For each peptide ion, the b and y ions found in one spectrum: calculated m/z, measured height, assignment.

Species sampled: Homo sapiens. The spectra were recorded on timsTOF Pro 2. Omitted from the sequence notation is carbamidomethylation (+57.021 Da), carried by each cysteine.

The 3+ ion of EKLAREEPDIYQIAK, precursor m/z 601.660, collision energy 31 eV
311.682	54	y5++
331.234	95	y3
368.224	100	y6++
442.266	84	b4
459.293	19	y4
474.263	56	y8++
735.440	21	y6
773.417	70	y13++
850.467	37	y7
1068.532	21	b9

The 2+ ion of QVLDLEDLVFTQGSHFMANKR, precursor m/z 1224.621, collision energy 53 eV
341.218	100	b3
417.257	32	y3
456.245	51	b4
488.294	59	y4
619.334	34	y5
698.372	49	b6
766.403	14	y6
1025.551	28	b9
1276.621	14	y11
1423.690	13	y12

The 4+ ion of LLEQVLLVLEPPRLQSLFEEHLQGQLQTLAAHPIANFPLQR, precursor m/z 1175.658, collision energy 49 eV
583.345	61	b5
696.429	23	b6
908.582	100	b8
959.536	100	y17++
1052.077	57	y19++
1108.619	25	y20++
1150.708	48	b10
1177.148	98	y21++
1192.659	25	y10
1242.697	55	b21++

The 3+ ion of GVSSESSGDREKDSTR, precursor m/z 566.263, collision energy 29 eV
363.199	25	y3
446.236	72	y7++
478.226	27	y4
532.260	60	y9++
575.776	8	y10++
606.321	6	y5
619.292	48	y11++
683.813	49	y12++
727.329	30	y13++
770.845	100	y14++
1366.619	7	y12

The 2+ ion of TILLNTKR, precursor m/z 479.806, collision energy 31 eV
215.139	13	b2
303.214	12	y2
328.223	15	b3
404.262	11	y3
518.305	46	y4
631.389	59	y5
744.473	100	y6
857.557	8	y7

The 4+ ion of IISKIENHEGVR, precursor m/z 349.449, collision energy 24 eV
331.209	55	y3
460.251	100	y4
561.301	13	b10++
597.310	29	y5
711.353	91	y6
840.396	33	y7
953.480	25	y8

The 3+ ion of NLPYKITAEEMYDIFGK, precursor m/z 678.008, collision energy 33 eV
228.134	55	b2
351.203	100	y3
464.287	85	y4
579.314	34	y5
580.303	10	b10++
729.429	11	b6
742.377	61	y6
772.887	25	y13++
830.477	13	b7
854.419	24	y14++
873.417	45	y7
901.514	23	b8
902.945	12	y15++
1002.460	40	y8
1131.503	20	y9
1202.540	10	y10
1303.588	54	y11
1416.672	10	y12
1544.766	10	y13

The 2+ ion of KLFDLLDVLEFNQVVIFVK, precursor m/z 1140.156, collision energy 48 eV
504.282	62	b4
730.450	62	b6
845.477	59	b7
1335.767	54	y11
1434.836	100	y12
1575.842	26	b13

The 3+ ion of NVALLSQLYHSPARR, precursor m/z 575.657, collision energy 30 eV
214.119	73	b2
285.156	31	b3
398.240	30	b4
443.736	15	y7++
499.310	14	y4
500.278	72	y8++
511.324	17	b5
564.307	15	y9++
607.823	51	y10++
664.365	89	y11++
720.907	52	y12++
723.401	30	y6
756.426	100	y13++

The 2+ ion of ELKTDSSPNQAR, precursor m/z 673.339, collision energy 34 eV
488.258	86	y4
585.310	84	y5
587.304	21	b5
672.342	19	y6
674.336	75	b6
759.374	95	y7
874.401	19	y8
975.449	100	y9
1103.544	16	y10

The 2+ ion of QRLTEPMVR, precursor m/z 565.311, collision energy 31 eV
274.187	39	y2
285.167	39	b2
502.281	100	y4
628.341	19	b5
631.323	34	y5
732.371	17	y6
845.455	72	y7
856.435	95	b7

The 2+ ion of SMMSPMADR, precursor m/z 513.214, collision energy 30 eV
219.080	33	b2
290.146	16	y2
350.120	59	b3
361.183	35	y3
437.152	33	b4
492.223	65	y4
589.276	100	y5
676.308	94	y6
807.349	76	y7

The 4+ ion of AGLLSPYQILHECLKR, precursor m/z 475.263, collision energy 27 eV
416.298	41	y3
534.803	9	y8++
576.329	8	y4
680.364	18	y10++
705.371	39	y5
728.890	100	y11++
842.430	18	y6
955.514	13	y7